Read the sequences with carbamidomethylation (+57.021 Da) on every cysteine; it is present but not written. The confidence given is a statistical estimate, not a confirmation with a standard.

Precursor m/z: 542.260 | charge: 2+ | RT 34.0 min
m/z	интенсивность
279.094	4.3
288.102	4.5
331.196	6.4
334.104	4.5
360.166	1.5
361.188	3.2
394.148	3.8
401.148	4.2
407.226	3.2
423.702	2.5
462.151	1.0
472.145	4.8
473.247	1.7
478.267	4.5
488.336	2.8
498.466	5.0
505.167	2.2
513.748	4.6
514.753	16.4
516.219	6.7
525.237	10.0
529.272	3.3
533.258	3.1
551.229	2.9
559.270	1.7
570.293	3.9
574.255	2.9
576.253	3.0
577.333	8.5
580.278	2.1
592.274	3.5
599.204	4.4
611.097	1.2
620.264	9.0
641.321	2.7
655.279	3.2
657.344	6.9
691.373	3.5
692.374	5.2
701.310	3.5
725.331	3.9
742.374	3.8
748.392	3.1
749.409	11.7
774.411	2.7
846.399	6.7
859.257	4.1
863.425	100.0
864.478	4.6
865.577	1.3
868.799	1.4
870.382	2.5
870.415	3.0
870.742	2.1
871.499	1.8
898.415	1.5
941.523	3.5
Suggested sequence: GYDLNNIM[+15.9949]K, probability 90%
Modifications: oxidation on M8
Molecular formula: C46H74N12O16S
Share of listed intensity explained: 37%
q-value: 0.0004
Taxon: Flavobacterium johnsoniae
Explained peaks:
ion	m/z
y3	407.226
y7-NH3++	423.702
y8++	513.748
parent-H2O++	533.258
y6	748.392
y7-NH3	846.399
y7	863.425

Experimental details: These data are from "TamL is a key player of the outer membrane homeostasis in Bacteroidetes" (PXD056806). organism=Flavobacterium johnsoniae. Sample details: medium: CYE medium. Peptides were generated by digestion with trypsin. The experiment used timsTOF Pro as its mass spectrometer.